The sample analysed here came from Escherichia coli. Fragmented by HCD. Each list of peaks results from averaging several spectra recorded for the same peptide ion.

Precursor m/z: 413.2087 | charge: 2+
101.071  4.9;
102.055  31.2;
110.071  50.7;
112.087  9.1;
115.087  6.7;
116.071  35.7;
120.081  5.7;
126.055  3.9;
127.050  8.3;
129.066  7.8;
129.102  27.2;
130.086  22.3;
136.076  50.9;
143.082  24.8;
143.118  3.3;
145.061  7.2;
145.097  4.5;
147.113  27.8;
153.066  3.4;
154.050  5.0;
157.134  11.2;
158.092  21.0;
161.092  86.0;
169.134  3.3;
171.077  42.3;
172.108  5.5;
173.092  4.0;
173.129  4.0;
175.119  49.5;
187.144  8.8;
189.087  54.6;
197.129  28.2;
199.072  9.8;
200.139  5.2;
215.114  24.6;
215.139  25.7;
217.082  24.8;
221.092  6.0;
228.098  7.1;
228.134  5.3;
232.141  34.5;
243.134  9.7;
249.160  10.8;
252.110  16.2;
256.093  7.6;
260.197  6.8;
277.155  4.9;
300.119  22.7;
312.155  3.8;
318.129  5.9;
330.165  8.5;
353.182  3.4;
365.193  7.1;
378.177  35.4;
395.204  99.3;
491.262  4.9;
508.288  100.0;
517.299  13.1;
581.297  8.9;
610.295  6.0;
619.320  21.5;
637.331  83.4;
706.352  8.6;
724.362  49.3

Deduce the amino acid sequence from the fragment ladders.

The precursor ion at m/z 413.2087 carries charge 2+, so its neutral mass is 824.403 Da.

Stepping through the y ions from the C-terminus, beginning from water plus a proton (19.018):
y1 175.119: +156.101 = R
y2 232.141: +57.022 = G
y3 395.204: +163.063 = Y
y4 508.288: +113.084 = L/I
y5 637.331: +129.043 = E
y6 724.362: +87.031 = S
Whole peptide (MH+) minus the last y ion: 101.05 = T

b series, reading in from the N-terminus, initial value a proton (1.007):
b2 189.087: +188.080 = tentatively G + M, or S + T, order unknown
b3 318.129: +129.042 = E

Calculated mass 824.403 Da; matched peptide TSEIYGR. Note that the steps do not separate L from I.

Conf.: 99%
Ion assignments:
ion	m/z
y1	175.119
y2	232.141
y3	395.204
y4	508.288
y5	637.331
y6	724.362
b2	189.087
b3	318.129
y1-NH3	158.092
y2-NH3	215.114
y3-NH3	378.177
y4-NH3	491.262
y5-H2O	619.320
y6-H2O	706.352
b2-H2O	171.077
b3-H2O	300.119
a2	161.092
internal-SE-H2O	199.072
internal-EI-CO	215.139
internal-SE	217.082
internal-YG	221.092
internal-EI	243.134
internal-IY-CO	249.160
internal-IY	277.155
internal-SEI-H2O	312.155
internal-SEI	330.165
imm. E	102.055
imm. R-NH3	112.087
imm. Y	136.076